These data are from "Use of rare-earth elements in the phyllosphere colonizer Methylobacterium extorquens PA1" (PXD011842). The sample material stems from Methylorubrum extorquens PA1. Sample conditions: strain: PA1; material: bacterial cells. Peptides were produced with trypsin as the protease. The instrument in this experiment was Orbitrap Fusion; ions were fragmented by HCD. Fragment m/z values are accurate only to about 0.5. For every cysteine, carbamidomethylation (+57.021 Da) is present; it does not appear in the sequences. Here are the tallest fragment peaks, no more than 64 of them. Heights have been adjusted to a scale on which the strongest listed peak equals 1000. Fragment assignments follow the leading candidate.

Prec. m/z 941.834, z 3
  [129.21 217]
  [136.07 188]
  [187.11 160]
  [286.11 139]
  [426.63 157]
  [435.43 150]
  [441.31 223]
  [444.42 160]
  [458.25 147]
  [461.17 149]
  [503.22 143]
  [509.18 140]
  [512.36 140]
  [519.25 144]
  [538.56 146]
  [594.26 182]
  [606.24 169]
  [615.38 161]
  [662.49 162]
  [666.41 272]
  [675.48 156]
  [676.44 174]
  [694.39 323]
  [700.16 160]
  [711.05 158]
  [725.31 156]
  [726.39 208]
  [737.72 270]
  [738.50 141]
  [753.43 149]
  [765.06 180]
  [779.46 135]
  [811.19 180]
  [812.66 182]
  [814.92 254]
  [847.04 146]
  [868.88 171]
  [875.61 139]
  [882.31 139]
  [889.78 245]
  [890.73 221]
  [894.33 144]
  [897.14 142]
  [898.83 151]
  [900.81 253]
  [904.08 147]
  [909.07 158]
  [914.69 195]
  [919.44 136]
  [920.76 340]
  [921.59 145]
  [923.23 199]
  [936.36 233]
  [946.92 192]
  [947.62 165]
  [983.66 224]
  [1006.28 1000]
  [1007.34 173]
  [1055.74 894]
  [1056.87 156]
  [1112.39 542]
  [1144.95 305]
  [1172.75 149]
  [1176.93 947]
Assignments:
726.39  y5
1006.28  y18++
1055.74  y19++ +V
1112.39  y20++ +I
1176.93  y21++ +E
847.04  y23+++ +SV
909.07  y25+++ +GE
286.11  b3 +VGE
711.05  b14-H2O++
129.21  a2 or y1-H2O
920.76  y16++ or b18++
983.66  y8 or b10
Sequences that fit: {"VGESVEIVGIRPTTTTTVTGVEM[Oxidation]FRK": "high, 90%"}
Mods: oxidation on M23; Chemical formula: C122H207N33O41S; Calculated mass: 2822.4848 Da; Intensity explained: 35%; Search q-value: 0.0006; Measured neutral mass: 2822.480 Da